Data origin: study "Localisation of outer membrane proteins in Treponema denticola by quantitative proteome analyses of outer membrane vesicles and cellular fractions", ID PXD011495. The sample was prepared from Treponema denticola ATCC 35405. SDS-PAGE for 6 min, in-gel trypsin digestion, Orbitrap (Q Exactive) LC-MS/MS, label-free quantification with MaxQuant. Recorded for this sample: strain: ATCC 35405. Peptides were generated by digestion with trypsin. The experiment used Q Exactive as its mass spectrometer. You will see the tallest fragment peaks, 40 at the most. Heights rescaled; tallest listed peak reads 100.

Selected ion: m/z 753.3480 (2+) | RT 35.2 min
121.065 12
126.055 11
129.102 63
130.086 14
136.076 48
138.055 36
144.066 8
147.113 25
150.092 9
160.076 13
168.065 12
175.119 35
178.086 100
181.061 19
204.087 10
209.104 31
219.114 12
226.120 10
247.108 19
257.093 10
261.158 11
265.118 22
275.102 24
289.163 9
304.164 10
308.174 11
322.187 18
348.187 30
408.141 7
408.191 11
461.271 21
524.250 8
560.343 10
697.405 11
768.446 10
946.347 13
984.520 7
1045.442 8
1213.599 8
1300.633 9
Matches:
1. (+42.01)-YSDNSEAHVISNK [90%]
Calculated monoisotopic mass: 1504.6794 Da | Precursor mass error: +1.4 ppm | Intensity explained: 64% | Bond coverage: 11 of 12 | Taxon: Treponema denticola | Measured neutral mass: 1504.681 Da | Order not shown by the fragments: S5-E6
Annotation:
| m/z | ion |
|---|---|
| 147.11 | y1 |
| 261.16 | y2 |
| 348.19 | y3 |
| 461.27 | y4 |
| 560.34 | y5 |
| 697.41 | y6 |
| 768.45 | y7 |
| 984.52 | y9 |
| 1213.60 | y11 |
| 1300.63 | y12 |
| 408.14 | b3 |
| 946.35 | b8 |
| 1045.44 | b9 |
| 129.10 | y1-H2O |
| 130.09 | y1-NH3 |
| 275.10 | b2-H2O |
| 178.09 | a1 |
| 265.12 | a2 |
| 209.10 | internal AH |
| 308.17 | internal AHV |
| 136.08 | imm(Y) |